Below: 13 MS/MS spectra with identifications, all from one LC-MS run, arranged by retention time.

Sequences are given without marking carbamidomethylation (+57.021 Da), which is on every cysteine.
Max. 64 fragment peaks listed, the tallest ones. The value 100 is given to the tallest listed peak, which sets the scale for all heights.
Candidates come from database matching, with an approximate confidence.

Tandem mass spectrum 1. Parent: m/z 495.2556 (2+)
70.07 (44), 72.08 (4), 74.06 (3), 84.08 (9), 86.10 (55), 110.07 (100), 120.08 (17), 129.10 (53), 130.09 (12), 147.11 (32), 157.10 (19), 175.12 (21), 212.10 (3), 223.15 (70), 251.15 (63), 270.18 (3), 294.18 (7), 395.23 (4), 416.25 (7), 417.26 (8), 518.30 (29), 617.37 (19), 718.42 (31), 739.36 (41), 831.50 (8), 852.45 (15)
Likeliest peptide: HLTGADTFK 99%
Modifications: none; Monoisotopic mass: 988.4978 Da; Matched intensity: 71%; Order taken from the database: T3-D6
Matched peaks: immonium T (74.06), immonium K-NH3 (84.08), immonium L/I (86.10), immonium H (110.07), immonium F (120.08), y1-H2O+ (129.10), y1-NH3+ (130.09), y1+ (147.11), a2+ (223.15), b2+ (251.15), y2+ (294.18), y3+ (395.23), y7+ (739.36), y8+ (852.45)

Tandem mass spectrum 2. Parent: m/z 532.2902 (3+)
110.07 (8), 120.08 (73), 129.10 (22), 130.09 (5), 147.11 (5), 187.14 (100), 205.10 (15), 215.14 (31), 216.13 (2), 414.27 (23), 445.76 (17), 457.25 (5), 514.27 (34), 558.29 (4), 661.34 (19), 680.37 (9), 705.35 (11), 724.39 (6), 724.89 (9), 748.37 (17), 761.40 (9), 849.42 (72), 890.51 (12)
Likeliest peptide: FGASKVDPLEHPAVK 90%
Modifications: none; Monoisotopic mass: 1593.8515 Da; Matched intensity: 42%; Order taken from the database: A3-D7, P8-L9, E10-H11, P12-V14
Matched peaks: immonium H (110.07), immonium F (120.08), y1-H2O+ (129.10), y1-NH3+ (130.09), y1+ (147.11), b2+ (205.10), y4+ (414.27), y8++ (445.76), y6+ (680.37), b7+ (705.35), y14++ (724.39), b14++ (724.89), y8+ (890.51)
Probably co-isolated: TITSFGPANR (2+, m/z 532.28): b2+ (215.14), y4+ (457.25), y5+ (514.27), y6+ (661.34), y7+ (748.37), y8+ (849.42)

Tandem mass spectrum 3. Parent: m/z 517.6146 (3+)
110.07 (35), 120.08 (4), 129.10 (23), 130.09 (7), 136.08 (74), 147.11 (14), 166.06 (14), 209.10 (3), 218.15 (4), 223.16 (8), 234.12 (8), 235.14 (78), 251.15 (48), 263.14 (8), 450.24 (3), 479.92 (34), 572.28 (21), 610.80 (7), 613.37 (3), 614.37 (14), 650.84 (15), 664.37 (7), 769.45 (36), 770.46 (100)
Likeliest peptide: LHASIIDHGFEIAK 90%
Modifications: none; Monoisotopic mass: 1549.8253 Da; Matched intensity: 36%; Order taken from the database: A3-H8, G9-E11
Matched peaks: immonium H (110.07), immonium F (120.08), y1-H2O+ (129.10), y1-NH3+ (130.09), y1+ (147.11), y2+ (218.15), a2+ (223.16), b2+ (251.15), y13+++ (479.92), b11++ (610.80), y12++ (650.84), y6+ (664.37)

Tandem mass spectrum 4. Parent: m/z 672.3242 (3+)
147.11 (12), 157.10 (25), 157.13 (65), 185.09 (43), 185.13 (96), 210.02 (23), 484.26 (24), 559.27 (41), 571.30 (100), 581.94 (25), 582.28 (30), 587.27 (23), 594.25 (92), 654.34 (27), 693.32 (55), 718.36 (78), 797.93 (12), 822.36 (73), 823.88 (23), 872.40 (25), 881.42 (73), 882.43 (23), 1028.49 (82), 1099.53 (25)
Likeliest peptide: LASPSSATNSAFYFSHATR 99%
Modifications: none; Monoisotopic mass: 2013.9545 Da; Matched intensity: 65%; Order taken from the database: L1-A2, S5-S10, H16-R19
Matched peaks: SP-CO internal (157.10), a2+ (157.13), SP internal (185.09), b2+ (185.13), y4+ (484.26), y5+ (571.30), y16+++ (581.94), y16+++ isotope (582.28), y6+ (718.36), y15++ (823.88), y16++ (872.40), y7+ (881.42), y8+ (1028.49), y9+ (1099.53)

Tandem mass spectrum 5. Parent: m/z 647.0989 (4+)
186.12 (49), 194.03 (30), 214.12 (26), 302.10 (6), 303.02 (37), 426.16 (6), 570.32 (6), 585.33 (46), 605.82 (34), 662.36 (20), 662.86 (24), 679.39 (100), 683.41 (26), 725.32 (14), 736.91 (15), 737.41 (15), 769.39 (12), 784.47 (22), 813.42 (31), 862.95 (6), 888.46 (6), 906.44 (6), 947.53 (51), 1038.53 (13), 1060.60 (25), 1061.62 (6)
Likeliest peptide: VGDKVALQGNMDPTVLYAKPEAIR 90%
Modifications: none; Monoisotopic mass: 2584.3683 Da; Matched intensity: 48%; Order taken from the database: V1-A6, Q8-M11, P13-V15, A18-K19, P20-R24
Matched peaks: b6+ (570.32), y5+ (585.33), y12++ (679.39), b7+ (683.41), y13++ (736.91), y13++ isotope (737.41), y7+ (784.47), y8+ (947.53), y9+ (1060.60)

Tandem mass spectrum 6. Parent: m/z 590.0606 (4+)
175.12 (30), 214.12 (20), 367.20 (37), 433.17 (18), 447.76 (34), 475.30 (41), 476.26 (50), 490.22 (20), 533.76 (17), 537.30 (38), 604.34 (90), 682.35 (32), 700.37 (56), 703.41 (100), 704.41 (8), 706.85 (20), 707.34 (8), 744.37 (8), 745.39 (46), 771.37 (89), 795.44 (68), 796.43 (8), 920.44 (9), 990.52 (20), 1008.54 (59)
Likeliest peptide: AFDHRLIDQSTQEIVETAKR 90%
Modifications: none; Monoisotopic mass: 2356.2135 Da; Matched intensity: 45%; Order taken from the database: A1-T11, T17-K19
Matched peaks: y1+ (175.12), y4+ (475.30), y9++ (537.30), y5+ (604.34), y6+ (703.41), b12++ (706.85), y13-NH3++ (744.37), b13++ (771.37)

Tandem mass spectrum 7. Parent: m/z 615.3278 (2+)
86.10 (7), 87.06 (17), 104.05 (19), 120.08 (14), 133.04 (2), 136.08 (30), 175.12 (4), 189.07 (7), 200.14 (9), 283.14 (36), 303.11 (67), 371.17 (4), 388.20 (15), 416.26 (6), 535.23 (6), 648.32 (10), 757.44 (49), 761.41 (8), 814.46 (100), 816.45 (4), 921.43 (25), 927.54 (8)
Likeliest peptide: MGNIGPMLAVAR 99%
Modifications: none; Monoisotopic mass: 1228.6420 Da; Matched intensity: 63%; Order taken from the database: M1-G2, P6-L8, A9-A11
Matched peaks: immonium L/I (86.10), immonium N (87.06), immonium M (104.05), y1+ (175.12), b2+ (189.07), b3+ (303.11), y4+ (416.26), y7+ (757.44), y8+ (814.46), y9+ (927.54)

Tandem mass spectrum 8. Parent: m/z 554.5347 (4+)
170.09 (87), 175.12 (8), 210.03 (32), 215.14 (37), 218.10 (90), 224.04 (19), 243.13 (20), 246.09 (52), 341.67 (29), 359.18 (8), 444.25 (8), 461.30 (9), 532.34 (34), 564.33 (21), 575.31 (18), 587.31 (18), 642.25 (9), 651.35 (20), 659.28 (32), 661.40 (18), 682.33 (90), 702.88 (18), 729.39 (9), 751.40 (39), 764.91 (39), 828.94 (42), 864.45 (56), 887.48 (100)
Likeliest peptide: NMIEAGAAGVHFEDQLASVKK 90%
Modifications: none; Monoisotopic mass: 2214.1103 Da; Matched intensity: 37%; Order taken from the database: N1-M2, G6-A7, G9-V10, H11-L16, S18-K21
Matched peaks: a2+ (218.10), b2+ (246.09), b3+ (359.18), y4+ (461.30), y5+ (532.34), y11++ (651.35), y13++ (729.39), y14++ (764.91), y16++ (828.94), y17++ (864.45)

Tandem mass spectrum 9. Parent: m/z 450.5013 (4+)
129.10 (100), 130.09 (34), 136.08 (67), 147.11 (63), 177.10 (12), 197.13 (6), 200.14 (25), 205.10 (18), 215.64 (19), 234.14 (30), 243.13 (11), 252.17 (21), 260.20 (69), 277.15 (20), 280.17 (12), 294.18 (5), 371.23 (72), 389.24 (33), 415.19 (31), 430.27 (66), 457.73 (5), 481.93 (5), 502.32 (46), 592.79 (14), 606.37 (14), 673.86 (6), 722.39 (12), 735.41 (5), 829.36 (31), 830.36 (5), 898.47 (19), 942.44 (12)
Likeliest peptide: NIKPFGGHEFGLIEIK 90%
Modifications: none; Monoisotopic mass: 1797.9778 Da; Matched intensity: 59%; Order taken from the database: N1-K3, F5-G11
Matched peaks: y1-H2O+ (129.10), y1-NH3+ (130.09), y1+ (147.11), FG-CO internal (177.10), a2+ (200.14), FG internal (205.10), IE internal (243.13), y2+ (260.20), y3-H2O+ (371.23), y3+ (389.24), y13+++ (481.93), y4+ (502.32), b11++ (592.79), y12++ (673.86), y13++ (722.39)

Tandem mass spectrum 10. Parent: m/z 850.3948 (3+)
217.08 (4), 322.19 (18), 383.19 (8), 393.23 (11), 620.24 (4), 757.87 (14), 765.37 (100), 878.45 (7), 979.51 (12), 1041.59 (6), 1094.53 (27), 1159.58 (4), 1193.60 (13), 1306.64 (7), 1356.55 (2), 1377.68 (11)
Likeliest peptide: SKEDSFEM(+15.99)EGTVVDTLPNTMFR 90%
Modifications: oxidation on M8; Monoisotopic mass: 2548.1462 Da; Matched intensity: 79%; Order taken from the database: S1-V12, P17-M20, F21-R22
Matched peaks: DT internal (217.08), y2+ (322.19), y6++ (383.19), b11-H2O++ (620.24), y6+ (765.37), y7+ (878.45), y8+ (979.51), y9+ (1094.53), y10+ (1193.60), b12+ (1356.55)

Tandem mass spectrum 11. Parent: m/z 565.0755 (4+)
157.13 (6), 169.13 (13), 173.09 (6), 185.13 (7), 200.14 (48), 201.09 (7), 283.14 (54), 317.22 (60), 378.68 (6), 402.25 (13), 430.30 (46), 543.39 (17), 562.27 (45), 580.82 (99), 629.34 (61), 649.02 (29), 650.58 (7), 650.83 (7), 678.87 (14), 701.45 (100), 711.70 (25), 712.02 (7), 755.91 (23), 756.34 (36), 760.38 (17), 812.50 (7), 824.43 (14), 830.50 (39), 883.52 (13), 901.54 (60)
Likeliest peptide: KIVSFNLDKDPVAEGTLLGIK 90%
Modifications: none; Monoisotopic mass: 2256.2729 Da; Matched intensity: 60%; Order taken from the database: K1-D10, G15-T16, G19-K21
Matched peaks: AE-CO internal (173.09), AE internal (201.09), y3+ (317.22), y4+ (430.30), y5+ (543.39), b10++ (580.82), b11++ (629.34), b12++ (678.87), y7+ (701.45), y8-H2O+ (812.50), y8+ (830.50), y9-H2O+ (883.52), y9+ (901.54)

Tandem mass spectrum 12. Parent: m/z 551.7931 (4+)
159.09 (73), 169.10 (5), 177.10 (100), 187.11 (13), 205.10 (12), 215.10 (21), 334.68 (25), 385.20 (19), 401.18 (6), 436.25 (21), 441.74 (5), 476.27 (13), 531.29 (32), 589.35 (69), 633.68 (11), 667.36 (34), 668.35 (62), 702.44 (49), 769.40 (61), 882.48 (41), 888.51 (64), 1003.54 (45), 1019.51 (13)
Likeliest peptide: GFTLDRELGSFVLTHENIR 90%
Modifications: none; Monoisotopic mass: 2203.1386 Da; Matched intensity: 51%; Order taken from the database: G1-F2, L4-V12, E16-R19
Matched peaks: a2+ (177.10), b2+ (205.10), y5++ (334.68), y6++ (385.20), DRE internal (401.18), y7++ (441.74), y4+ (531.29), y16+++ (633.68), y17+++ (667.36), y5+ (668.35), y6+ (769.40), y7+ (882.48)

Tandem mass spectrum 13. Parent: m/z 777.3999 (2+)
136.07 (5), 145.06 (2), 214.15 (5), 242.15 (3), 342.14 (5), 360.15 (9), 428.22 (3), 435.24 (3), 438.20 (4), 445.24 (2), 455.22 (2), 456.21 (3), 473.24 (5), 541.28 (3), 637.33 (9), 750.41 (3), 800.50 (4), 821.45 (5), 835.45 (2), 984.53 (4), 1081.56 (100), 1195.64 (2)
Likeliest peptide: SGSQLPYAITTPYR 99%
Modifications: none; Monoisotopic mass: 1552.7886 Da; Matched intensity: 92%; Order taken from the database: S1-G2, S3-Q4, P12-R14
Matched peaks: immonium Y (136.07), b2+ (145.06), QL-CO internal (214.15), QL internal (242.15), b4-H2O+ (342.14), b4+ (360.15), y3+ (435.24), a5+ (445.24), b5-H2O+ (455.22), b5-NH3+ (456.21), b5+ (473.24), y9++ (541.28), y5+ (637.33), y6+ (750.41), y7+ (821.45), y8+ (984.53), y9+ (1081.56)

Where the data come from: Species: Pseudomonas putida KT2440. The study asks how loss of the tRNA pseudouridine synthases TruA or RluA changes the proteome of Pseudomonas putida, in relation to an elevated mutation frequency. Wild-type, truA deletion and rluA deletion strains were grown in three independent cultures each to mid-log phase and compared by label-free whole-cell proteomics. Recorded for this sample: strain: PaW85 (KT2440 isogenic); material: whole cells; genotype: rluA deletion; medium: M9 glucose + casamino acids; time: mid-log phase. The peptides result from digestion with trypsin. These spectra were measured on LTQ Orbitrap XL.